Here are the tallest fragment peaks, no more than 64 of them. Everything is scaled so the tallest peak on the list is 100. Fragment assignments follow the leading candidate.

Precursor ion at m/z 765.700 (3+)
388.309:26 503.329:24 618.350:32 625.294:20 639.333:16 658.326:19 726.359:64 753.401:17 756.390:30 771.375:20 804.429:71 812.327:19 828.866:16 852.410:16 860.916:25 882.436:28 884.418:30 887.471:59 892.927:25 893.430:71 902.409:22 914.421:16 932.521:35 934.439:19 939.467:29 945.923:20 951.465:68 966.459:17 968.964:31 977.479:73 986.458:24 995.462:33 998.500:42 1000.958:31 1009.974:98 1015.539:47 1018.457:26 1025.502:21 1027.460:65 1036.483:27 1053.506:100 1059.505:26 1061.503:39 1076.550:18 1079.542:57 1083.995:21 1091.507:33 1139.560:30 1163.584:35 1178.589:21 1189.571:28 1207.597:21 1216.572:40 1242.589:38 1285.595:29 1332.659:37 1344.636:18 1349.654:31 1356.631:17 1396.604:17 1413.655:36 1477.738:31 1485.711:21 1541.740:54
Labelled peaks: {"932.52": "y7+", "1079.54": "y8+ +M(ox)", "1207.60": "y9+ +Q", "1541.74": "y12+ +GNY", "771.38": "y12++", "892.93": "y14++ +NE", "966.46": "y15++ +F", "1009.97": "y16++ +S", "1091.51": "y17++ +Y", "625.29": "b5+", "1477.74": "y12-CH4SO+", "860.92": "y14-CH4SO++", "884.42": "y14-NH3++", "1000.96": "y16-H2O++", "1059.51": "y17-CH4SO++"}
Putative peptide: IYSFNEGNYQM(ox)WDDKLKK
Probability: 0.99
Mods: oxidation on M11 | Backbone bonds with an ion: 9 of 17 | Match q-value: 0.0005 | Precursor neutral mass: 2294.078 Da | Residues whose order the peaks leave open: G7-Y9, W12-K18

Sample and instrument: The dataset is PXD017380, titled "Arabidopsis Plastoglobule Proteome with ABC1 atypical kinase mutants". Sampled organism(s): Arabidopsis thaliana. Recorded for this sample: strain: Col-0; time: 2.5 weeks growth; medium: soil, 16 hour photoperiod. Proteins were digested with trypsin. The mass spectrometer used for acquisition was Q Exactive.